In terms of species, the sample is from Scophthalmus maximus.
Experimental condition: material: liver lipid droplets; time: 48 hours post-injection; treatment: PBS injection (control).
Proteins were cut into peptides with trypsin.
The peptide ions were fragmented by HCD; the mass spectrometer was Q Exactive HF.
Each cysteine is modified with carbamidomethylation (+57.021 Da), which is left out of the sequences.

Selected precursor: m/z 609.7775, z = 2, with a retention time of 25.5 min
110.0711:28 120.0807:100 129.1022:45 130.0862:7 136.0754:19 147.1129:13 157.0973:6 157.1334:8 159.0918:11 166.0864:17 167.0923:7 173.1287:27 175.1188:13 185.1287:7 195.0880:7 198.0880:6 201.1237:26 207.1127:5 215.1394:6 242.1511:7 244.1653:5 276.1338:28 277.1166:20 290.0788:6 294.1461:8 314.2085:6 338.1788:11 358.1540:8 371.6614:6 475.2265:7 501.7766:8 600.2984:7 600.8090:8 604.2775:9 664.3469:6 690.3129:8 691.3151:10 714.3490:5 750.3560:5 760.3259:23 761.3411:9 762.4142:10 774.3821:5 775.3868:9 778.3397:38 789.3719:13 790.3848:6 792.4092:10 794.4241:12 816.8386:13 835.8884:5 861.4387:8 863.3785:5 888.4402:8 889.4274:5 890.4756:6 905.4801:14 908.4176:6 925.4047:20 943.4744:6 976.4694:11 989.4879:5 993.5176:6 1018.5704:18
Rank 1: KQM(+15.99)EASSFQF (99%)
Modifications: oxidation on M3 | Intensity explained: 34% | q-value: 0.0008 | Order taken from the database: K1-A5
Peak assignments: 120.0807 -> immonium F, 166.0864 -> y1, 276.1338 -> y2-H2O, 277.1166 -> y2-NH3, 294.1461 -> y2, 604.2775 -> b5, 691.3151 -> b6, 760.3259 -> b7-H2O, 778.3397 -> b7, 925.4047 -> b8